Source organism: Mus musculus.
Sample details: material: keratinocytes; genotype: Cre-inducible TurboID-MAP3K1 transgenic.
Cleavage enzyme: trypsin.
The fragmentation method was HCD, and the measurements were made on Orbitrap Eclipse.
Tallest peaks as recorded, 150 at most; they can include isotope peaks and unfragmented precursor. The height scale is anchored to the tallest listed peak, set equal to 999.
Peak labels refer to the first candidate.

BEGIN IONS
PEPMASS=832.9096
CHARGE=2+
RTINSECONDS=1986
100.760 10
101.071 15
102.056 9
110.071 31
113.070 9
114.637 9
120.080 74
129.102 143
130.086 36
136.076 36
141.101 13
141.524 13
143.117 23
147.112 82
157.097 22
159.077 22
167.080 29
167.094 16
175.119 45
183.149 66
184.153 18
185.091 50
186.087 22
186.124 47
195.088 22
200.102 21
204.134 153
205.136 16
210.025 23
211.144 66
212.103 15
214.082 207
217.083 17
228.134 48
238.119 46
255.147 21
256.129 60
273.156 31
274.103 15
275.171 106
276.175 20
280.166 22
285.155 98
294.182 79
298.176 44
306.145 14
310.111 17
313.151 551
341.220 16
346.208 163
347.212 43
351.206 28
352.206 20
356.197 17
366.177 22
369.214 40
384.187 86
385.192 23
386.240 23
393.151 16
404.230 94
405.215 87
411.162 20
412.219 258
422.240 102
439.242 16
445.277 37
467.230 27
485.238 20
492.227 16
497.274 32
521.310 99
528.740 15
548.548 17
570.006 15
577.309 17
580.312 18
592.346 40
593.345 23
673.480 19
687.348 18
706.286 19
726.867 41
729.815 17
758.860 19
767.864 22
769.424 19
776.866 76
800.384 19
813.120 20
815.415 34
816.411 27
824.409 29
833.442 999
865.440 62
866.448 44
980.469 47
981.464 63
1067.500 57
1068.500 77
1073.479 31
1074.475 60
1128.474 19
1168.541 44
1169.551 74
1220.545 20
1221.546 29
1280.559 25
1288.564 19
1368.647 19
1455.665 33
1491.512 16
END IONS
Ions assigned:
Q immonium 101.071
F immonium 120.080
y1-H2O 129.102
y1-NH3 130.086
y1 147.112
a2 183.149
a2 iso1 184.153
y2-H2O 186.124
int(AAG) 200.102
y2 204.134
y2 iso1 205.136
b2 211.144
int(PSA-H2O) 238.119
int(PSA) 256.129
int(N(deam)GT) 274.103
y3 275.171
y3 iso1 276.175
b3-H2O 280.166
b3 298.176
a4 341.220
y4 346.208
y4 iso1 347.212
b4-H2O 351.206
b4 369.214
int(PSAQ) 384.187
int(PSAQ) iso1 385.192
y5 445.277
int(PSAQT) 485.238
b5 497.274
b6-H2O 580.312
y6 592.346
y6 iso1 593.345
b8 800.384
y9 865.440
y9 iso1 866.448
y10 980.469
y11 1067.500
b11 1073.479
y12 1168.541
b12 1220.545
b12 iso1 1221.546
Potential peptides:
  LPSAQTSN(deam)GTDFVAAGK (almost certain, 99%)
Modified residues: deamidation on N8
Molecular formula: C71H113N19O27
Theoretical neutral mass: 1663.8053 Da
Precursor error: -0.4 ppm
Cleavages seen: 13 of 16
Protein match: Protein PRRC2C (Prrc2c, Q3TLH4)
Protein positions: 1912-1928
Taxon: Mus musculus
Precursor neutral mass: 1663.805 Da
Order taken from the database: L1-P2, G9-D11